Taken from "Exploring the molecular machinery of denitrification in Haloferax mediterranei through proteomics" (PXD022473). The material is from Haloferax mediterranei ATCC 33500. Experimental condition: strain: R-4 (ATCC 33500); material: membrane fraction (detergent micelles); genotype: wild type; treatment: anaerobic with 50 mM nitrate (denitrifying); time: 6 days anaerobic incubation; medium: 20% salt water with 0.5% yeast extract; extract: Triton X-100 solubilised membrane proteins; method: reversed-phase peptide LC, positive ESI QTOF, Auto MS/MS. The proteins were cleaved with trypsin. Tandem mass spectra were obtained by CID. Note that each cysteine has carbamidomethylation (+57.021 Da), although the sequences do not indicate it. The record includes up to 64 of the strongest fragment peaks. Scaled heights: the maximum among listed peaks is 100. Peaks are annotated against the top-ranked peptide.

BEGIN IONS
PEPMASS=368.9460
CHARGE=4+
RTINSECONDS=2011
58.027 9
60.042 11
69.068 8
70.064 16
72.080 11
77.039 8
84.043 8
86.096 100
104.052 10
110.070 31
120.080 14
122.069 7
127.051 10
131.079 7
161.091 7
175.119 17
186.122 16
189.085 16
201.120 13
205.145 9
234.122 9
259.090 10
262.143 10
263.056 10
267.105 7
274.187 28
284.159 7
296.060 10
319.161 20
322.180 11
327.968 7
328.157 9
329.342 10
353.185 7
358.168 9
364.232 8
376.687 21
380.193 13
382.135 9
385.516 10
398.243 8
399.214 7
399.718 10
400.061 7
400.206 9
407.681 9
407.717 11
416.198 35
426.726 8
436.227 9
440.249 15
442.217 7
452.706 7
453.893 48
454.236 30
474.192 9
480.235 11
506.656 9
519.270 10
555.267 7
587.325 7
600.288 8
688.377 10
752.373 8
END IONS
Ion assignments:
175.12,y1 +R
274.19,y2 +V
328.16,y5++ +HED
752.37,y6 +P
376.69,y6++
555.27,y9++ +EEV
416.20,y10+++ +H
453.89,y11+++ +L
364.23,b3 +LLH
600.29,b10++
319.16,y5-H2O++
380.19,int(LHE)
382.14,int(HED)
70.06,Imm-P
72.08,Imm-V
86.10,Imm-L/I
110.07,Imm-H
First choice: LLHEEVPHEDVR (99%)
Molecular formula: C64H101N19O21; Error: +8.8 ppm; Intensity explained: 46%; Backbone bonds with an ion: 7 of 11; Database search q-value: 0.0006; Protein's organism: Haloferax mediterranei; Order not shown by the fragments: E4-V6, H8-D10